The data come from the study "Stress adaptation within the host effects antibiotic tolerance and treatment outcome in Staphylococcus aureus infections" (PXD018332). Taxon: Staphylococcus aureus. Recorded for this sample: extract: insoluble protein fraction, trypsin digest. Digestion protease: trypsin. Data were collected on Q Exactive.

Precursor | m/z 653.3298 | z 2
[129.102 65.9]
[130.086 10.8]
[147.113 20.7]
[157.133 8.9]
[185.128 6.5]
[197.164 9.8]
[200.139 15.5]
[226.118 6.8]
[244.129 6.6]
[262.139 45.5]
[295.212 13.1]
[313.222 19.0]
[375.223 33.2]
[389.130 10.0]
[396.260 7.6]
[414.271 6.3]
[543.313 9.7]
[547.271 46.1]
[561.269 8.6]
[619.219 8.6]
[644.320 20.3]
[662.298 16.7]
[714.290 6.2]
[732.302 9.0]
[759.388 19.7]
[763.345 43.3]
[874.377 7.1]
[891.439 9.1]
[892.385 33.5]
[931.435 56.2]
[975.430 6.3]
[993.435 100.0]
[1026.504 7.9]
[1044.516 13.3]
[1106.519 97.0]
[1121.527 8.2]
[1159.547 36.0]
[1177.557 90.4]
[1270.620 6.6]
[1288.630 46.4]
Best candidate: KALTETDGDIDK
Match confidence: 99%
Not ruled out: nothing close
Calculated mass: 1304.6460 Da
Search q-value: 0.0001
Species: Staphylococcus aureus
Precursor neutral mass: 1304.645 Da
Order not fixed by the main ion series: G8-D9
Annotation: [(147.11, "y1"), (262.14, "y2"), (375.22, "y3"), (547.27, "y5"), (662.30, "y6"), (763.35, "y7"), (892.39, "y8"), (993.44, "y9"), (1106.52, "y10"), (1177.56, "y11"), (200.14, "b2"), (313.22, "b3"), (414.27, "b4"), (543.31, "b5"), (759.39, "b7"), (931.44, "b9"), (1044.52, "b10"), (1159.55, "b11"), (129.10, "y1-H2O"), (130.09, "y1-NH3"), (244.13, "y2-H2O"), (874.38, "y8-H2O"), (975.43, "y9-H2O"), (295.21, "b3-H2O"), (396.26, "b4-H2O"), (1026.50, "b10-H2O"), (644.32, "prec-H2O 2+"), (157.13, "AL-CO internal"), (185.13, "AL internal"), (389.13, "TDGD internal")]